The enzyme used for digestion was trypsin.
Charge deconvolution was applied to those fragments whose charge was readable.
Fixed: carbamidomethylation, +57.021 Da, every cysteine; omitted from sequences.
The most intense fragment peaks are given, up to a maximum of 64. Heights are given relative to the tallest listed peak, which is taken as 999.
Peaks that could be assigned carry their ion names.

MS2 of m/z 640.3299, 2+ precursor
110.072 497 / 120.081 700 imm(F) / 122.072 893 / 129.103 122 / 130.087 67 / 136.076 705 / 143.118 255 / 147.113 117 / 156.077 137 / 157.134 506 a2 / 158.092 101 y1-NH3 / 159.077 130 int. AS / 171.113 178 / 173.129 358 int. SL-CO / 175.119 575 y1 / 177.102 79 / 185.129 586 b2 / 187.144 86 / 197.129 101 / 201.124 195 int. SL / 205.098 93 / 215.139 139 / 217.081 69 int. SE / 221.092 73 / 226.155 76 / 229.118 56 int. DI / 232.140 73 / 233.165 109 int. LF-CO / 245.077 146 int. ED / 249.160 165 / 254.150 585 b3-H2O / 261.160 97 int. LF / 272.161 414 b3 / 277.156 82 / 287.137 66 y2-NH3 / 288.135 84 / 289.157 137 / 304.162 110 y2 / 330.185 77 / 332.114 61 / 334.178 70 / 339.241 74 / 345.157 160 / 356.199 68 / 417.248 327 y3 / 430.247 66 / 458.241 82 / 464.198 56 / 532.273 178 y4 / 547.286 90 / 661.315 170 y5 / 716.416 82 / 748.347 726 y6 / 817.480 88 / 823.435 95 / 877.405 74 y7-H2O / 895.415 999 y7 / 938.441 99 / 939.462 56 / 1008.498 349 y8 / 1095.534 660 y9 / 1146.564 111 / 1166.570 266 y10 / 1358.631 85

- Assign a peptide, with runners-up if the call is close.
  IASLFSEDIER
Conf.: 0.99

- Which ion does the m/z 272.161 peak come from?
  m/z 272.161 is assigned as b3, that is, the first 3 residues (IAS), charge 1+.

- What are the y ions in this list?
  y1, y2, y3, y4, y5, y6, y7, y8, y9 and y10.

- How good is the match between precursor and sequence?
  m/z (calc) = 640.3301; error = -0.3 ppm.

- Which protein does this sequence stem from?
  Transient receptor potential channel pyrexia isoform X1 (LOC118277466, A0A9R0DGQ1, Spodoptera frugiperda), residues 17 to 27.